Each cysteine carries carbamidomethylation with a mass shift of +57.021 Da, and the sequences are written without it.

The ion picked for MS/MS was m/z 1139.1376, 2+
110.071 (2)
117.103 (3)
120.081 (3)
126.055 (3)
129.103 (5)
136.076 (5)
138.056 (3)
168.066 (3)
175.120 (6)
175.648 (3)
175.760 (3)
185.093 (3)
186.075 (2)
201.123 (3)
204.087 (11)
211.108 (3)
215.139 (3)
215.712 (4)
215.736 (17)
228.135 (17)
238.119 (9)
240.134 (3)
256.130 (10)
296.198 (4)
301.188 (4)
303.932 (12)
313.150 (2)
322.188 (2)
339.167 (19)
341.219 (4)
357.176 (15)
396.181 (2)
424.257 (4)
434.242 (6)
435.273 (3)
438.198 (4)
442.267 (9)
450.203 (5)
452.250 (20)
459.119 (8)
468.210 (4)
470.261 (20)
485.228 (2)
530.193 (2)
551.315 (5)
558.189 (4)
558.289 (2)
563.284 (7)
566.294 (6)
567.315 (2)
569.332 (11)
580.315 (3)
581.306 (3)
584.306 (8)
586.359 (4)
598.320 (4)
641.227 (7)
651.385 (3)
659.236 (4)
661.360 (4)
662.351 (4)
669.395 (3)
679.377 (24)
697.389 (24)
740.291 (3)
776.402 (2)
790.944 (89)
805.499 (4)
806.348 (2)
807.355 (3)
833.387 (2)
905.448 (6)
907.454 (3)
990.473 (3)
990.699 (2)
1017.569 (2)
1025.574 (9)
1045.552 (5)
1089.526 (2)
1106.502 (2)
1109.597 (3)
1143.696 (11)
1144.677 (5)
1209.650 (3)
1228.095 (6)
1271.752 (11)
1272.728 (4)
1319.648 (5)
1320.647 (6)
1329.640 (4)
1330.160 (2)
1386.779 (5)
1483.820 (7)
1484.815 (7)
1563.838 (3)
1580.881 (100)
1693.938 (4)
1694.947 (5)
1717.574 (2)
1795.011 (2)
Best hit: VQPSATLPPDQPQITGLVLFR
Posterior probability: 99%
Other candidates: -
Modifications: none
Molecular formula: C104H169N27O30
Theoretical neutral mass: 2276.2529 Da
Intensity explained: 56%
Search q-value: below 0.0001
Source protein: Extracellular superoxide dismutase [Cu-Zn] (Sod3, O09164)
Residues whose order the peaks leave open: V1-Q2, P3-A5, P12-I14, T15-V18
Peak identities: immonium F 120.081 | y1 175.120 | int PS 185.093 | b2-NH3 211.108 | int TL 215.139 | b2 228.135 | int PSA-H2O 238.119 | int PSA 256.130 | int QPS 313.150 | y2 322.188 | int PSAT 357.176 | y3 435.273 | int PPDQ 438.198 | int PSATL 470.261 | b6-H2O 566.294 | int PSATLP 567.315 | b6 584.306 | a7 669.395 | b7-H2O 679.377 | b7 697.389 | y14^2 790.944 | y7 805.499 | y19^2 1025.574 | y10 1143.696 | y11 1271.752 | y12 1386.779 | y13 1483.820 | y13 isotope 1484.815 | y14 1580.881 | y16 1795.011

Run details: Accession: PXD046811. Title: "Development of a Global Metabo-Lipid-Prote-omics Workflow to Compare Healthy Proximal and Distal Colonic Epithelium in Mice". The biological material was derived from Mus musculus. Proteins were proteolysed with trypsin. Note that the data were acquired on Q Exactive HF-X with HCD fragmentation.